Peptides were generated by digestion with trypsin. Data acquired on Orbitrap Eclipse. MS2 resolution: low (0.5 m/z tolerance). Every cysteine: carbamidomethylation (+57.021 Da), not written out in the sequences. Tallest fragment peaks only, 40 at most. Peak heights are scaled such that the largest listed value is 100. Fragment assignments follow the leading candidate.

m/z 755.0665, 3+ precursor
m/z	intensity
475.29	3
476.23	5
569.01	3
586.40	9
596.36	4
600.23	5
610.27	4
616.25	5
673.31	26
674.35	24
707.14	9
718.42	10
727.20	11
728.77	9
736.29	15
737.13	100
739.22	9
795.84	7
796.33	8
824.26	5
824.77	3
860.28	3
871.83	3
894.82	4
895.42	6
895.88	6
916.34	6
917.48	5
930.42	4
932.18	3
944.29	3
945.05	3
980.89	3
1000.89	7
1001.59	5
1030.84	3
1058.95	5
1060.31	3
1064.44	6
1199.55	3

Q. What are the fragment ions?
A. 616.25 (y(6)); 673.31 (y(7) +G); 1064.44 (y(10) +FML); 894.82 (y(16)++); 475.29 (b(4)); 1199.55 (b(10)); 600.23 (b(10)++); 739.22 (b(12)++ +FM); 796.33 (b(13)++ +L); 824.26 (b(14)++ +G); 916.34 (b(16)++ +AL); 980.89 (b(17)++ +E)

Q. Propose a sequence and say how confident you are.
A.
#1 M[+15.9949]DLVDVLHFIFMLGALEVGK, high

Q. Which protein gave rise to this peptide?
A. General transcription and DNA repair factor IIH subunit TFB2 (TFB2, Q02939), residues 216 to 235.

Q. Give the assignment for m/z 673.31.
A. The signal at m/z 673.31 corresponds to y(7), namely the last 7 residues (GALEVGK), charge 1+.